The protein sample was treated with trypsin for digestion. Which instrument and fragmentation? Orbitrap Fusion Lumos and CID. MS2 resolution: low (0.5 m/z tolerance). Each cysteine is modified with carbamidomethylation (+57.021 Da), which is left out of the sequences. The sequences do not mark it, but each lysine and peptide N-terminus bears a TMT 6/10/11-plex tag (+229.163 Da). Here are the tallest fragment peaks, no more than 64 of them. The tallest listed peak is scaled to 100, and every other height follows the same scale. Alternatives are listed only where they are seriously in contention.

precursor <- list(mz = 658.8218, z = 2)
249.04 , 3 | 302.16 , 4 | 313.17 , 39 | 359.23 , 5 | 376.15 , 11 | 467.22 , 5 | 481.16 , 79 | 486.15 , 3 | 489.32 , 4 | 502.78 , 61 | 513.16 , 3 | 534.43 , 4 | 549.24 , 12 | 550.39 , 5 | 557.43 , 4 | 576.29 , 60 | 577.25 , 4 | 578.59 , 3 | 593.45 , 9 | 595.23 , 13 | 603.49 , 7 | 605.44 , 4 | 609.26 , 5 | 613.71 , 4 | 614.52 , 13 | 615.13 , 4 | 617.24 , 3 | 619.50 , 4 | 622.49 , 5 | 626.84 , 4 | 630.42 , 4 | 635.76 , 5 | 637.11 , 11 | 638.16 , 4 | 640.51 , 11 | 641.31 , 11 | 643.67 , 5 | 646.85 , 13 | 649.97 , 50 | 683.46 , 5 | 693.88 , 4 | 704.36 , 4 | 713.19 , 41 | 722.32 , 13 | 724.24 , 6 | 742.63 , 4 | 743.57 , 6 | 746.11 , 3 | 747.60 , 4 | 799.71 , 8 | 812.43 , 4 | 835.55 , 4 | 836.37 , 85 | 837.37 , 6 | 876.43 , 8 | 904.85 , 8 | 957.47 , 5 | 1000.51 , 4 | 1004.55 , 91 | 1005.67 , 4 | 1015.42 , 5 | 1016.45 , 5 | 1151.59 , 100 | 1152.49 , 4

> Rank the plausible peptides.
  SYLENPAFM[+15.9949] (very strong)

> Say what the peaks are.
{"y2": 313.17, "y4": 481.16, "b3": 593.45, "y5": 595.23, "parent-18^2": 649.97, "b4-18": 704.36, "b4": 722.32, "y6": 724.24, "b5": 836.37, "y8": 1000.51, "b7": 1004.55, "b7 M+1": 1005.67, "b8": 1151.59, "b8 M+1": 1152.49}

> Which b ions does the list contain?
b3, b4, b5, b7 and b8.

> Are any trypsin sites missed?
None were missed.